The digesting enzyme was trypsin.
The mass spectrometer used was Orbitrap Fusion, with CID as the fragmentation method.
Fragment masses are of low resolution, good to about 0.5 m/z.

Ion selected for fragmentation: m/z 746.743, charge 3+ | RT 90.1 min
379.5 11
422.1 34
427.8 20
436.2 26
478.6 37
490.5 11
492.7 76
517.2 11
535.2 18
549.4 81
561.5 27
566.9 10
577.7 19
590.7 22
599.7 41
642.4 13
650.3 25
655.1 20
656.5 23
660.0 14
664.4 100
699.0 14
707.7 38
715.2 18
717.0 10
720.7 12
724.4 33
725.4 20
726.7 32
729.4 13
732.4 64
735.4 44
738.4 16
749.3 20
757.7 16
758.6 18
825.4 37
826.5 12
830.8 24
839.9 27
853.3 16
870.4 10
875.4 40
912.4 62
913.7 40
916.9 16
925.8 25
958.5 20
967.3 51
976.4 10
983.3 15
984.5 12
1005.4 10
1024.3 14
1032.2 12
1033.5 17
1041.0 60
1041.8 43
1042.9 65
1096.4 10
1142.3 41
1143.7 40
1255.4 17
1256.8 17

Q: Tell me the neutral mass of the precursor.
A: Computed: 2237.207 Da. Method: (m/z − 1.00728) × 3.

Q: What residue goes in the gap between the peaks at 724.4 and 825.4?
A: That is a gap of 101.0, so it matches threonine (T) (residue mass 101.0).

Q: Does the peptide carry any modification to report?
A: Yes, the following: a TMT 6/10/11-plex tag on the N-terminus and carbamidomethylation on C1.

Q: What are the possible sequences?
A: (+229.16)-C(+57.02)RPNLLITESTYATTIR
Estimated confidence: 0.99

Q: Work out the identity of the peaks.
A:
mz,ion
490.5,y4
492.7,b6++
561.5,y5
599.7,b8++
707.7,b10++
724.4,y6
725.4,y6 isotope
729.4,a4
825.4,y7
826.5,y7 isotope
839.9,b12++
853.3,b5-NH3
870.4,b5
875.4,b13++
912.4,y8
925.8,b14++
976.4,b15++
1142.3,y10

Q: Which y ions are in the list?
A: y4, y5, y6, y7, y8 and y10.

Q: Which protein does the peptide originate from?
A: Integrator complex subunit 11 (INTS11, Q5TA45), residues 195 to 211.